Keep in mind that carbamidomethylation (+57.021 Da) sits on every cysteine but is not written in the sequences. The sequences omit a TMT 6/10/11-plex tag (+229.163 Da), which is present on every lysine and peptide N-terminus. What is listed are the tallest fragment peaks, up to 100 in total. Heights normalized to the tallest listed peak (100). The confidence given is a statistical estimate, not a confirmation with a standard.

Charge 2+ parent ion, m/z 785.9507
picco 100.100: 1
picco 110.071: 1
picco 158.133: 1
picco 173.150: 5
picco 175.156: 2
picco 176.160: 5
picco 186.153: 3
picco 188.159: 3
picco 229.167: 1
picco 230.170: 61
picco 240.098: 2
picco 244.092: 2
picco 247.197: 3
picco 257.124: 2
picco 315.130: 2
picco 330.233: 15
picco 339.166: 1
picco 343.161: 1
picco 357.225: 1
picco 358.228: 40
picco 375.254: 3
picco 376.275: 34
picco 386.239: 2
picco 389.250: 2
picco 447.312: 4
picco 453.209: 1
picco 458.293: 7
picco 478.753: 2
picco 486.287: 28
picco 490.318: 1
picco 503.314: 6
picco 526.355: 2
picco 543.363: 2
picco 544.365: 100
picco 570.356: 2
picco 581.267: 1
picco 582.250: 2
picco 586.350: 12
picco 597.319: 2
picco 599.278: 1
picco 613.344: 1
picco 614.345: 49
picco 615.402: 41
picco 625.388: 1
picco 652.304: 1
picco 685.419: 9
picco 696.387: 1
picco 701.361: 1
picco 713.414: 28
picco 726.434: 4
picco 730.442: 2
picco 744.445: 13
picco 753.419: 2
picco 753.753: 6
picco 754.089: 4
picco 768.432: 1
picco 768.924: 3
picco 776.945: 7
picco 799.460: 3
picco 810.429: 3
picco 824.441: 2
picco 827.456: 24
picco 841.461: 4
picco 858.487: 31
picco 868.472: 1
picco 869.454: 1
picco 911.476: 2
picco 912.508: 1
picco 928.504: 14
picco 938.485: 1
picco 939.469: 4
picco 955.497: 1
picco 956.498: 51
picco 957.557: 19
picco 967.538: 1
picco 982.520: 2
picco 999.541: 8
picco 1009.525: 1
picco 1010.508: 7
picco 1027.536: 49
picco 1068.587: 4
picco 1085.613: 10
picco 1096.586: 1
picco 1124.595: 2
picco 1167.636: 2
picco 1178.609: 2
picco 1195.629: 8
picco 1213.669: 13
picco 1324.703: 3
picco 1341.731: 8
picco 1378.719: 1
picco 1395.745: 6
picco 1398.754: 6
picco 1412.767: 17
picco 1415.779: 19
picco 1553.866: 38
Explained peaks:
* 544.365 = y3
* 230.170 = tag ion
* 956.498 = b6
* 1027.536 = b7
* 614.345 = b3
* 615.402 = y4
* 358.228 = b1
* 376.275 = y1
* 858.487 = y6
* 486.287 = b2
* 713.414 = b4
* 827.456 = b5
* 957.557 = y7
* 330.233 = a1
* 928.504 = a6
* 744.445 = y5
* 1213.669 = y9
* 586.350 = a3
* 1085.613 = y8
* 685.419 = a4
* 999.541 = a7
* 1195.629 = b9
* 776.945 = precursor-H2O²⁺
* 1010.508 = b7-NH3
* 458.293 = a2
* 726.434 = y5-H2O
* 939.469 = b6-NH3
* 447.312 = y2
* 841.461 = y6-NH3
* 1068.587 = y8-NH3
* 799.460 = a5
* 810.429 = b5-NH3
* 244.092 = int(NE)
* 257.124 = int(QQ)
* 1124.595 = b8
* 1167.636 = a9
* 597.319 = b3-NH3
* 526.355 = y3-H2O
* 315.130 = int(NEA)
* 1178.609 = b9-NH3
* 938.485 = b6-H2O
* 1009.525 = b7-H2O
* 696.387 = b4-NH3
* 343.161 = int(VNE)
Peptide candidates: {"QQQVNEAPAK": "99%"}
PTMs: only the fixed ones | Bond coverage: 9 of 9 | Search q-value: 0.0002 | Protein match: Cell division protein SepF (sepF, Q9ZHA2) | Species: Staphylococcus aureus

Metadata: Biological source: Staphylococcus aureus. Experimental condition: tmt mix: ticagrelor doses and temperatures (2D thermal proteome profiling). Proteolytic enzyme: trypsin. The mass spectrometer used for acquisition was Q Exactive.